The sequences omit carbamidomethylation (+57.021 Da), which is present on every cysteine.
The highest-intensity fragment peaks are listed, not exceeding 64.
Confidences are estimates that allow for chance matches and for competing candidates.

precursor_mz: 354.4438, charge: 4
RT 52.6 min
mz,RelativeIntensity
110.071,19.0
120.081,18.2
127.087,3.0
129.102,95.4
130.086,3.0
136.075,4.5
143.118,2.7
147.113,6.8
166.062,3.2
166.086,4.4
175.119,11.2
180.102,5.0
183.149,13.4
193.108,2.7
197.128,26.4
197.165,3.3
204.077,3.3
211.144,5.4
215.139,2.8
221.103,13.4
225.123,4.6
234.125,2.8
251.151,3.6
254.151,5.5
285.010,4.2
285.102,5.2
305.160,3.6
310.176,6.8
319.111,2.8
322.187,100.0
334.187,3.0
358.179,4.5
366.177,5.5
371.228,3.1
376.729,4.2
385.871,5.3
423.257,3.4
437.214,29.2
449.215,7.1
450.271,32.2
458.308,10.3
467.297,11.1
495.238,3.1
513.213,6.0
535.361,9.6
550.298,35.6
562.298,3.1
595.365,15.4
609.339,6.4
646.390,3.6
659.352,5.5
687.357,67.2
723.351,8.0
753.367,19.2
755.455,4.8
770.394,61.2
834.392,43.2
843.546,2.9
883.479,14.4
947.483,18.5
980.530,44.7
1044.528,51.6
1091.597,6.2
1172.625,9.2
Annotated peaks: y1 +R (175.119), y2 +F (322.187), y3 +D (437.214), y4 +L (550.298), y5 +H (687.357), y6 +M[+15.9949] (834.392), y7 +I (947.483), y8 +P (1044.528), y9 +K (1172.625), b3 +ELK (371.228), y2-NH3 (305.160), y6-CH4SO (770.394), y7-CH4SO (883.479), y8-CH4SO (980.530), b2-H2O (225.123), b4-H2O (450.271), a2 (215.139), internal PI-CO (183.149), internal PI (211.144), internal HL (251.151), internal M[+15.9949]H (285.102), internal PIM[+15.9949] (358.179), internal HLD (366.177), internal PIM[+15.9949]H (495.238), internal M[+15.9949]HLD (513.213), internal PIM[+15.9949]HLD (723.351), immonium H (110.071), immonium F (120.081)
Top candidate: ELKPIM[+15.9949]HLDFR
Certainty: confident, 99%
Modified residues: oxidation on M6; Chemical formula: C64H103N17O17S; Calculated monoisotopic mass: 1413.7439 Da; Mass error: +1.6 ppm; Explained intensity: 66%; Backbone bonds with an ion: 9 of 10; Cleavage: one end was not made by the enzyme

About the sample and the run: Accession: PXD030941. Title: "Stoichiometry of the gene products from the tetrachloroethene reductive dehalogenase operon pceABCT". Proteins were subjected to digestion with trypsin. Instrument = Orbitrap Exploris 480.